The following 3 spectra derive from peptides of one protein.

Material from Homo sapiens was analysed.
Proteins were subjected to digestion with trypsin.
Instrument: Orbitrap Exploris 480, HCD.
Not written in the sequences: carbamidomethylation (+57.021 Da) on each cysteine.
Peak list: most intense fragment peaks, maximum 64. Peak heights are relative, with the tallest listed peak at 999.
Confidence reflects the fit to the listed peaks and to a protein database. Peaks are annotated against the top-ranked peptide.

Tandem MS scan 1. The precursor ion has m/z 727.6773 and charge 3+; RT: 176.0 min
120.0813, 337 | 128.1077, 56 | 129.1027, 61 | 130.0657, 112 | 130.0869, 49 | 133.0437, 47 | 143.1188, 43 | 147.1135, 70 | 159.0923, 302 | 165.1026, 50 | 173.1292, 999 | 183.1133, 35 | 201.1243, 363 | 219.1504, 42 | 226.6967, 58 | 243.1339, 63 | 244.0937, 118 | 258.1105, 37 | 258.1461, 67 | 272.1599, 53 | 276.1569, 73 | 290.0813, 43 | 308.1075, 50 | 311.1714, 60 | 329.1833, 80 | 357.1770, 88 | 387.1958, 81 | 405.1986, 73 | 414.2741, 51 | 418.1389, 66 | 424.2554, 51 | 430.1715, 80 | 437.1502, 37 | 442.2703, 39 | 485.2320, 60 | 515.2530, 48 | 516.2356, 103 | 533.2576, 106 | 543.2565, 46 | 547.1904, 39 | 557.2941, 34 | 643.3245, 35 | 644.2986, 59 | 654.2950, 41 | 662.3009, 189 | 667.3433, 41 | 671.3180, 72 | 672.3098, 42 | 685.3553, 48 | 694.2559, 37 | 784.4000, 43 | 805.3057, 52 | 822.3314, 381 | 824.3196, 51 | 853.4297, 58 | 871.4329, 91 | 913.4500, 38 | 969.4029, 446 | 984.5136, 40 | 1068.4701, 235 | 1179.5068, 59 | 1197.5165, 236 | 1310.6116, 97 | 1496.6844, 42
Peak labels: y1 +K at 147.11, y2 +E at 276.16, y3 +E at 405.20, y4 +Q at 533.26, y5 +E at 662.30, y6 +C at 822.33, y7 +F at 969.40, y8 +V at 1068.47, y9 +E at 1197.52, y10 +L at 1310.61, y11 +W at 1496.68, b2 +SI at 201.12, b3 +A at 272.16, b4 +G at 329.18, b5 +I at 442.27, b6 +D at 557.29, b7 +Q at 685.36, b8 +W at 871.43, b9 +L at 984.51, y1-H2O at 129.10, y1-NH3 at 130.09, y2-H2O at 258.15, y2-NH3++ at 130.07, y4-H2O at 515.25, y4-NH3 at 516.24, y5-H2O at 644.30, y6-NH3 at 805.31, y9-H2O at 1179.51, b2-H2O at 183.11, b4-H2O at 311.17, b5-H2O at 424.26, b7-H2O at 667.34, b8-H2O at 853.43, a2 at 173.13, a5 at 414.27, internal LE at 243.13, internal DQ at 244.09, internal EQ at 258.11, internal CE at 290.08, internal FC at 308.11, internal IDQ at 357.18, internal CEQ at 418.14, internal DQW at 430.17, internal FCE at 437.15, internal IDQW at 543.26, immonium F at 120.08, immonium C(cam) at 133.04, immonium W at 159.09
Proposed sequence: SIAGIDQWLEVFCEQEEK
Confidence: confident

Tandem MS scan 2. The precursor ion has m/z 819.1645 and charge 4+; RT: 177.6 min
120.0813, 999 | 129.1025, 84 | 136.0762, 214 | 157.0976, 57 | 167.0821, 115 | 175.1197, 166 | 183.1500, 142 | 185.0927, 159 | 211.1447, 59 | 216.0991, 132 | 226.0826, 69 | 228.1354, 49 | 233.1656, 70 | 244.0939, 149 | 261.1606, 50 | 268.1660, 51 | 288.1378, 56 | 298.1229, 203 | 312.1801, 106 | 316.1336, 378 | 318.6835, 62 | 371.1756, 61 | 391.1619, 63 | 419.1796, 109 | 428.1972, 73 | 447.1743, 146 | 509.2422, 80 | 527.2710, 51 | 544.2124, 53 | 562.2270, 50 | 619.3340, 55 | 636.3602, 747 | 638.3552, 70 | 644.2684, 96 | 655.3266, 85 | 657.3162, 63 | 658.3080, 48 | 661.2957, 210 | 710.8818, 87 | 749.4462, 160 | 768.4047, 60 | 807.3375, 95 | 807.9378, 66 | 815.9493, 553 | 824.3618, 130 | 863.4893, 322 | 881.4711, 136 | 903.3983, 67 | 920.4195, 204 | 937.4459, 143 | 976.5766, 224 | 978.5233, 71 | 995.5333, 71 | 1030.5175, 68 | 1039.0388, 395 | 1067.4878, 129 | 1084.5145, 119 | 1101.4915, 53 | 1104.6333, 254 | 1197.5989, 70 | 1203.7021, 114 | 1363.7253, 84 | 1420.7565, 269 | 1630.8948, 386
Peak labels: y1 +R at 175.12, y2 +H at 312.18, y5 +PNL at 636.36, y5++ at 318.68, y6 +L at 749.45, y7 +N at 863.49, y8 +L at 976.58, y9 +Q at 1104.63, y10 +V at 1203.70, y11 +C at 1363.73, y12 +G at 1420.76, y12++ at 710.88, y14 +PI at 1630.89, y14++ at 815.95, y15++ +M at 881.47, y18++ +PSM at 1039.04, b2 +NE at 244.09, b3 +F at 391.16, b5 +GN at 562.23, b6 +V at 661.30, b7 +Y at 824.36, b8 +L at 937.45, b9 +F at 1084.51, b10 +L at 1197.60, y5-NH3 at 619.33, y18-NH3++ at 1030.52, b2-H2O at 226.08, b5-H2O at 544.21, b6-NH3 at 644.27, b7-NH3 at 807.34, b8-NH3 at 920.42, b9-NH3 at 1067.49, a2 at 216.10, internal PS-CO at 157.10, internal PS-H2O at 167.08, internal LP-CO at 183.15, internal PS at 185.09, internal LP at 211.14, internal VQ at 228.14, internal LF-CO at 233.17, internal LF at 261.16, internal PIG at 268.17, internal PSM-H2O at 298.12, internal PSM at 316.13, internal PIGC at 428.20, internal PSMM at 447.17, internal PIGCV at 527.27, internal PIGCVQ at 655.33, internal PSMMPI at 657.32, immonium F at 120.08, immonium Y at 136.08
Proposed sequence: NEFGNVYLFLPSMMPIGCVQLNLPNLHR
Confidence: confident

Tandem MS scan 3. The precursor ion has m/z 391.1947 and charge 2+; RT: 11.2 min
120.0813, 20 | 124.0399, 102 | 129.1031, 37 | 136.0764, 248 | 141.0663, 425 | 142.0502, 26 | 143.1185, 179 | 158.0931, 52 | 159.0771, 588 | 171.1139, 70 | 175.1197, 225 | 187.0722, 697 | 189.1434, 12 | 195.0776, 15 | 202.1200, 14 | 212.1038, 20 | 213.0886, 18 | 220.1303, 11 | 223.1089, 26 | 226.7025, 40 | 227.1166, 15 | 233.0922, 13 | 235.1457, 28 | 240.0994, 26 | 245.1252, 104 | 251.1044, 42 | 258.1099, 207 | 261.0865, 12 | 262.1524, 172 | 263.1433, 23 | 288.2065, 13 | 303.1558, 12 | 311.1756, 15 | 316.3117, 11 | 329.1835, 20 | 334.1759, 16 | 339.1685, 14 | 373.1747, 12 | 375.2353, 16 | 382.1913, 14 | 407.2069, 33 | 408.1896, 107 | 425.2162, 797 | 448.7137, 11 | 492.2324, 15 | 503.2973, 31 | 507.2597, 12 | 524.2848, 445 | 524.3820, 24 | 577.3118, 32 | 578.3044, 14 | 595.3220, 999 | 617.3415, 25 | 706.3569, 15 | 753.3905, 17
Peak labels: y1 +R at 175.12, y2 +S at 262.15, y3 +Y at 425.22, y4 +V at 524.28, y5 +A at 595.32, b2 +GE at 187.07, b3 +A at 258.11, y1-NH3 at 158.09, y2-NH3 at 245.13, y3-H2O at 407.21, y3-NH3 at 408.19, y4-NH3 at 507.26, y5-H2O at 577.31, y6-H2O at 706.36, b3-H2O at 240.10, b4-H2O at 339.17, a2 at 159.08, precursor-H2O++ at 382.19, internal AV-CO at 143.12, internal AV at 171.11, internal YS-CO at 223.11, internal YS-H2O at 233.09, internal YS at 251.10, internal AVY at 334.18, immonium Y at 136.08
Proposed sequence: GEAVYSR
Confidence: confident

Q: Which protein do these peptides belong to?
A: DNA repair protein complementing XP-C cells (XPC, Q01831).

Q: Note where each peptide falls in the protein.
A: SIAGIDQWLEVFCEQEEK (524-541), GEAVYSR (672-678), NEFGNVYLFLPSMMPIGCVQLNLPNLHR (754-781).

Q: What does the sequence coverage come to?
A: In residues: 53 of 940, or 6%.